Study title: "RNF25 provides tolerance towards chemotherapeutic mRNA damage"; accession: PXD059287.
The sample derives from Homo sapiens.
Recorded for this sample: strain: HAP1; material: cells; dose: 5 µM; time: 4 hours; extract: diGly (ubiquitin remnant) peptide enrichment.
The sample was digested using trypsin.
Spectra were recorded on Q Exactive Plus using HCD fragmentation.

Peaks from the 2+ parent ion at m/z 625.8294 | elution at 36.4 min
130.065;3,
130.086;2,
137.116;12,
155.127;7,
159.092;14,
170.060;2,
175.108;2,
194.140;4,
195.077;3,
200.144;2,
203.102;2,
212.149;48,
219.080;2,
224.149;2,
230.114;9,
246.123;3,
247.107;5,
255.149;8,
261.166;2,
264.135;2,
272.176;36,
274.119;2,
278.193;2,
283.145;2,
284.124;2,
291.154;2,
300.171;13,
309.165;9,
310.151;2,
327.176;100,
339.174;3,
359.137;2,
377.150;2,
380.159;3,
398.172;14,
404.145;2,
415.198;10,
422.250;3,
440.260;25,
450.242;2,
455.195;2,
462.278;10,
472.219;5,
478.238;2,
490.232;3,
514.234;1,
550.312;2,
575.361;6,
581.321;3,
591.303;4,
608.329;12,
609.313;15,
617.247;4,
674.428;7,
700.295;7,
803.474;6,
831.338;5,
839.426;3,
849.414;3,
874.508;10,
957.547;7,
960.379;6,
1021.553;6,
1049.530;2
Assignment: TQM(ox)AEVLPSPR(+6)
Assignment confidence: fairly confident
Mass error: +0.8 ppm | Stretches of unproven order: T1-Q2, P8-S9, P10-R11
Labelled peaks:
230.114 → b2
261.166 → y2-NH3
278.193 → y2
359.137 → b3-H2O
377.150 → b3
462.278 → y4
575.361 → y5
674.428 → y6
803.474 → y7
874.508 → y8
957.547 → y9-CH4SO
1021.553 → y9